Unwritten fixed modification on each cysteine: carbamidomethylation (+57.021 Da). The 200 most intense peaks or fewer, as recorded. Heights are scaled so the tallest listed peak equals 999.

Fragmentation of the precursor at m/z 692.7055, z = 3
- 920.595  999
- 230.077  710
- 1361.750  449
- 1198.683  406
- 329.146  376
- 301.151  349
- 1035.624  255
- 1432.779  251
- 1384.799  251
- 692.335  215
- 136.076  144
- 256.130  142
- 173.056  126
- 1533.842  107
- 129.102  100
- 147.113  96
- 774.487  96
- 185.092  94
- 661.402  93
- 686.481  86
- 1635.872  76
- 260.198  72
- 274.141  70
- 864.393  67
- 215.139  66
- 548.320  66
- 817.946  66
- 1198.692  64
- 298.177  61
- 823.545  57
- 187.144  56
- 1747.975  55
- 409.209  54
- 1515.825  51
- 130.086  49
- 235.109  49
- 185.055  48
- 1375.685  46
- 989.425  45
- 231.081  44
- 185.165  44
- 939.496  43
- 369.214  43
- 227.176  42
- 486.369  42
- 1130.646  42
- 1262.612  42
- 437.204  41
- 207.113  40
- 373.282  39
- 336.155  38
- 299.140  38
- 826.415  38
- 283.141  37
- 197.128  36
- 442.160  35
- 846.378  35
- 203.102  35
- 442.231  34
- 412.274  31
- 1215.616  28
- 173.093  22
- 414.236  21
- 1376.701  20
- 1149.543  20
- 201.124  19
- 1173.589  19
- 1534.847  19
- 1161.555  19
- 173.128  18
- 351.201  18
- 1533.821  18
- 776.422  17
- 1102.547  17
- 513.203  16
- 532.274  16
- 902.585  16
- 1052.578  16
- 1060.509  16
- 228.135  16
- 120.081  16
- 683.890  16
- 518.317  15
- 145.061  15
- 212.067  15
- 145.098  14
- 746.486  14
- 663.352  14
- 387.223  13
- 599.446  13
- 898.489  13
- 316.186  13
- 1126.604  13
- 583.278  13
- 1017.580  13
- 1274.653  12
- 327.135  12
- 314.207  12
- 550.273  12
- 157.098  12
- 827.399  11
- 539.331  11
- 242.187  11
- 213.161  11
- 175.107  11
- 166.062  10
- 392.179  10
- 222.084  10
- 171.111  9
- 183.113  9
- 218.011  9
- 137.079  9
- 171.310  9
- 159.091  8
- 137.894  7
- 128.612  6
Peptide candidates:
1. N[Deamidated]GGVITTAYYDPHSLLLLK (prob. 0.95)
Calculated mass: 2075.0939 Da
Precursor mass error: +0.4 ppm
Matched intensity: 77%
Cleavages seen: 17 of 18
Protein match: Large ribosomal subunit protein uL15m (LOC113493479, A0A7E5VG64)
Position in protein: 168-186
Protein's organism: Trichoplusia ni
Measured neutral mass: 2075.095 Da
Residues whose order the peaks leave open: N1-G2
Peak labels:
y1 +K: 147.113
y2 +L: 260.198
y3 +L: 373.282
y3 2+: 187.144
y4 +L: 486.369
y5 +L: 599.446
y6 +S: 686.481
y7 +H: 823.545
y7 2+: 412.274
y8 +P: 920.595
y9 +D: 1035.624
y9 2+: 518.317
y10 +Y: 1198.683
y11 +Y: 1361.750
y12 +A: 1432.779
y13 +T: 1533.821
y14 2+ +T: 817.946
y15 +I: 1747.975
b2 +N[Deamidated]G: 173.056
b3 +G: 230.077
b4 +V: 329.146
b5 +I: 442.231
y1-H2O: 129.102
y1-NH3: 130.086
y2-H2O: 242.187
y8-H2O: 902.585
y13-H2O: 1515.825
b3-H2O: 212.067
a2: 145.061
a4: 301.151
a5: 414.236
TA-CO internal: 145.098
GV internal: 157.098
TA internal: 173.093
SL-CO internal: 173.128
TT-CO internal: 175.107
SL-H2O internal: 183.113
TT-H2O internal: 185.092
VI-CO internal: 185.165
IT-H2O internal: 197.128
SL internal: 201.124
TT internal: 203.102
AY-CO internal: 207.113
VI internal: 213.161
IT internal: 215.139
LL internal: 227.176
AY internal: 235.109
TTA-H2O internal: 256.130
TTA internal: 274.141
ITT-H2O internal: 298.177
YY-CO internal: 299.140
VIT internal: 314.207
ITT internal: 316.186
YY internal: 327.135
TAY internal: 336.155
ITTA internal: 387.223
TTAY internal: 437.204
YYD internal: 442.160
AYYD internal: 513.203
PHSLL internal: 548.320
PHSLLL internal: 661.402
imm Y: 136.076
imm Y iso1: 137.079
b3 iso1: 231.081

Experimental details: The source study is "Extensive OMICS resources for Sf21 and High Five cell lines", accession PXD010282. Species listed for the study: Spodoptera frugiperda and Trichoplusia ni. Sample conditions: strain: High Five; material: cells; extract: tryptic peptides, high pH reversed-phase prefractionated; method: MaxQuant Andromeda peak list, HCD FTMS. The protein sample was treated with trypsin for digestion. Multiply charged fragments may be listed at their singly charged m/z, since the data were charge-deconvoluted.